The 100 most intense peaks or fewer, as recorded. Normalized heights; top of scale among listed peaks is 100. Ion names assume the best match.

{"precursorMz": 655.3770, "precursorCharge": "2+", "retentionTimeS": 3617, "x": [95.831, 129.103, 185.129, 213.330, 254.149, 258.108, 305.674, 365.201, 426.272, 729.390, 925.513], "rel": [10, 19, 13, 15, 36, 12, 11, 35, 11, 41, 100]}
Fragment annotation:
  729.390 y7
  365.201 y7^2+
  925.513 y9
  185.129 b2
  254.149 b3-18
Possible identities:
  LASLPVPPSTTAR, 0.90
Molecular formula: C58H100N16O18
Calculated monoisotopic mass: 1308.7402 Da
Backbone bonds with an ion: 3 of 12
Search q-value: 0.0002
Observed mass: 1308.739 Da

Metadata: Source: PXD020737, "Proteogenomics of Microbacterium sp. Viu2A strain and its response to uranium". The specimen is from Microbacterium sp. Recorded for this sample: strain: Viu2A. Enzyme used for proteolysis: trypsin. Instrument: Q Exactive HF.